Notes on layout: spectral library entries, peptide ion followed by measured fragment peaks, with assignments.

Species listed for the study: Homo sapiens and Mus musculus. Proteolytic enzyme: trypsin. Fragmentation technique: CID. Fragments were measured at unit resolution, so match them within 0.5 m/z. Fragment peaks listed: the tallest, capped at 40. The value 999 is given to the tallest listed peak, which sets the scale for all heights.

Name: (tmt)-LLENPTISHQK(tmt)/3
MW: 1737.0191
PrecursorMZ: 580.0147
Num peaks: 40
321.3 345 y(3)++
343.3 113 b(1)
364.6 420 y(4)++
376.3 609 y(1)
377.3 126 y(1) iso1
421.4 154 y(5)++
426.6 215
431.8 229
440.5 548 b(6)-H2O++
449.0 100
456.4 110 b(2)
487.3 201 y(2)-NH3
497.0 142 b(7)-H2O++
504.3 999 y(2)
505.2 117 y(2) iso1
520.3 294 y(7)++
565.5 140
568.6 295
574.1 961 parent-H2O+++
585.4 105 b(3)
604.1 128
608.8 238 b(9)-H2O++
641.3 565 y(3)
668.1 116
675.4 121
681.9 714 b(10)++
698.4 184 y(10)++
699.4 596 b(4)
700.4 102 b(4) iso1
728.3 879 y(4)
729.5 163 y(4) iso1
790.6 443
791.9 234
841.4 243 y(5)
879.4 327
897.4 182 b(6)
992.7 88
1010.5 274 b(7)
1079.7 111
1097.5 193 b(8)
Probability correct: 0.99